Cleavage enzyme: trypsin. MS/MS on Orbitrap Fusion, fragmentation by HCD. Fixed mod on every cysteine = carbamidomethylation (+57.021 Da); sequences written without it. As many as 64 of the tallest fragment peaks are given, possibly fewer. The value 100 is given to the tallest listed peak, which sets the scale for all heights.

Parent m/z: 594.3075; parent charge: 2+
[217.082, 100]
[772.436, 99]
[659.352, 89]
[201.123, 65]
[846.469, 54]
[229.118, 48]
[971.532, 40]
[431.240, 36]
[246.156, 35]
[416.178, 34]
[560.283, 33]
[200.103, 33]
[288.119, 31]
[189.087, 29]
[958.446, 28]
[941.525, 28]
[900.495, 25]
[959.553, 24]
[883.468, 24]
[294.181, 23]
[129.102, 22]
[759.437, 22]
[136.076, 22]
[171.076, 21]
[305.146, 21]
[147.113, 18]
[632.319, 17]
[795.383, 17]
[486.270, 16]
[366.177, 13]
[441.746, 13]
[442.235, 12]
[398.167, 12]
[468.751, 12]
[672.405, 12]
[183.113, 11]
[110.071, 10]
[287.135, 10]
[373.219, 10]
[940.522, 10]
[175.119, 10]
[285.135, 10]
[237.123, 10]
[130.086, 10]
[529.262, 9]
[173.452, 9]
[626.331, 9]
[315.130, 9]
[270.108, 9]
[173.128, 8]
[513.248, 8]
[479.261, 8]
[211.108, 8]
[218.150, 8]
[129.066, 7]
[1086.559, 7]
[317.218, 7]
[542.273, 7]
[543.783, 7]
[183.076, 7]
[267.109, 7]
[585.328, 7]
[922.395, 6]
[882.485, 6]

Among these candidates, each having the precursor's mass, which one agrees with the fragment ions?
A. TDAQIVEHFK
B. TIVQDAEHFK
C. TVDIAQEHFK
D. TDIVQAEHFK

Best fit: A
Matched b and y ions stand at 15 for A, 6 for B, 7 for C and 9 for D.

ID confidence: near certain
Peaks accounted for: immonium H 110.071; y1-18 129.102; y1-17 130.086; y1 147.113; a2 189.087; int AQ 200.103; int VE-28 201.123; int VE-18 211.108; b2 217.082; int VE 229.118; int EH 267.109; b3-18 270.108; int HF 285.135; b3 288.119; y2 294.181; int DAQ 315.130; int VEH 366.177; b4-18 398.167; b4 416.178; y3 431.240; y7-18^2+ 441.746; y7-17^2+ 442.235; int IVEH 479.261; y8^2+ 486.270; int VEHF 513.248; b5 529.262; y4-18 542.273; y9^2+ 543.783; y4 560.283; y5 659.352; y6 772.436; y7-18 882.485; y7-17 883.468; y7 900.495; y8 971.532; y9 1086.559